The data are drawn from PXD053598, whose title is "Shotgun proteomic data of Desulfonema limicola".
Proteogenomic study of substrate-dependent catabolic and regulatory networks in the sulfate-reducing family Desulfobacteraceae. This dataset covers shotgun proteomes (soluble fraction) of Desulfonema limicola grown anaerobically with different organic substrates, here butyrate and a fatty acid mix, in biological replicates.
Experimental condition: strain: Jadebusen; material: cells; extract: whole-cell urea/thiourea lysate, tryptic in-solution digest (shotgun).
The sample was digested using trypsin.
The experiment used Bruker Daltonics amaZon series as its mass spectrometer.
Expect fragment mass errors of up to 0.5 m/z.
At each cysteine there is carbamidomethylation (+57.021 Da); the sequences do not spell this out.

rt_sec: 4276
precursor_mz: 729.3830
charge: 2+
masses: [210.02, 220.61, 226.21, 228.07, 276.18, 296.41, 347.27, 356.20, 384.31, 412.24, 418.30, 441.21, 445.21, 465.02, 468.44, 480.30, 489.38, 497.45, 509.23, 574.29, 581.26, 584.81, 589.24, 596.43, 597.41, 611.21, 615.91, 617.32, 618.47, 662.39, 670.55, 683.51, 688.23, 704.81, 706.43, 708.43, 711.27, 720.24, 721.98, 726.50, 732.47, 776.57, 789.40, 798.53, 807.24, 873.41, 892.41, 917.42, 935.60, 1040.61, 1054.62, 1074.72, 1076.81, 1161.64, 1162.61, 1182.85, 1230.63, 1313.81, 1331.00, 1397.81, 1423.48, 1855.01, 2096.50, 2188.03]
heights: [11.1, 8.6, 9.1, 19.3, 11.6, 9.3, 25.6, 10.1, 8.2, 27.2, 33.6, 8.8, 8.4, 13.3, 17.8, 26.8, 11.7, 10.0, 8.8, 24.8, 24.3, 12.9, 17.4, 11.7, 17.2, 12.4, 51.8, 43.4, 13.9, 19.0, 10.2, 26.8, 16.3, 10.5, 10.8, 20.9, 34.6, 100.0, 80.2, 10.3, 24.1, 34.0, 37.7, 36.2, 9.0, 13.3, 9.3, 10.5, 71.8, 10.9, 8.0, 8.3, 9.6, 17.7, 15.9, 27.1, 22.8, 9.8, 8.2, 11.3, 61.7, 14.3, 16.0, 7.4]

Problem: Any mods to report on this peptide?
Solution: No reportable modification.

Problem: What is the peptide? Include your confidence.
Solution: AGVGVDNIDQAAATR
Probability: 0.99
Next best: none found

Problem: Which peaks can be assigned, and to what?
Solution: 720.24 precursor-H2O^2, 615.91 y12^2, 617.32 y6, 418.30 y4, 1182.85 b13, 480.30 y9^2, 347.27 y3, 732.47 y7, 1230.63 y12, 708.43 b8-H2O, 228.07 b3, 618.47 y6 iso1, 489.38 y5, 596.43 b7-NH3, 276.18 y2, 210.02 b3-H2O, 1040.61 b11, 726.50 b8, 356.20 a5, 1074.72 y10, 384.31 b5